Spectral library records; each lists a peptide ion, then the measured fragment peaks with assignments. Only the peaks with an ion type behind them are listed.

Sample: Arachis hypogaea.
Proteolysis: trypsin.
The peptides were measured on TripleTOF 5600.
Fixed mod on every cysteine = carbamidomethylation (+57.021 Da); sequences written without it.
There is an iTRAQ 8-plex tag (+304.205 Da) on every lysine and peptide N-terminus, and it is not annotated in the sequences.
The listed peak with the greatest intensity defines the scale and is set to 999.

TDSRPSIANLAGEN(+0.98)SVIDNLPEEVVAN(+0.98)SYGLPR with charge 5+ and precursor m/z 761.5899
mz=136.075 int=229 Y immonium / mz=175.118 int=189 y1 / mz=199.108 int=228 internal PE-CO / mz=227.103 int=421 internal PE /
mz=255.146 int=485 y2-NH3 / mz=259.092 int=125 internal EE / mz=272.173 int=294 y2 / mz=305.214 int=185 whole tag /
mz=356.145 int=661 internal PEE / mz=442.274 int=317 y4 / mz=455.212 int=221 internal PEEV / mz=521.293 int=258 b2 /
mz=605.345 int=188 y5 / mz=692.360 int=646 y6 / mz=807.398 int=705 y7 / mz=878.440 int=835 y8 /
mz=909.952 int=139 b15^2 / mz=977.509 int=241 y9 / mz=1246.654 int=999 b9 / mz=1359.748 int=340 b10 /
mz=1430.784 int=449 b11 / mz=1431.736 int=155 y13 / mz=1487.811 int=278 b12 / mz=1616.824 int=177 b13 /
mz=1731.859 int=175 b14 / mz=1800.917 int=297 b15-H2O / mz=1917.976 int=138 b16
Confidence: 90%

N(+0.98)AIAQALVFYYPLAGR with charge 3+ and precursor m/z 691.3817
mz=136.076 int=506 Y immonium / mz=175.115 int=169 y1 / mz=420.236 int=436 b1 / mz=491.272 int=488 b2 /
mz=496.282 int=216 y5-NH3 / mz=513.318 int=521 y5 / mz=604.350 int=999 b3 / mz=675.397 int=200 b4 /
mz=676.384 int=391 y6 / mz=803.442 int=375 b5 / mz=839.436 int=329 y7 / mz=874.495 int=719 b6 /
mz=986.514 int=538 y8 / mz=987.556 int=268 b7
Confidence: 99%

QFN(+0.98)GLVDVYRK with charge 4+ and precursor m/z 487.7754
mz=136.077 int=261 Y immonium / mz=405.279 int=169 a1 / mz=433.266 int=999 b1 / mz=435.276 int=296 y4^2 /
mz=451.305 int=262 y1 / mz=492.792 int=297 y5^2 / mz=542.333 int=167 y6^2 / mz=552.351 int=129 a2 /
mz=627.368 int=268 y8^2 / mz=752.369 int=130 b4 / mz=869.544 int=153 y4 / mz=984.564 int=152 y5 /
mz=1083.630 int=392 y6 / mz=1368.760 int=691 y9 / mz=1515.842 int=354 y10
Confidence: 95%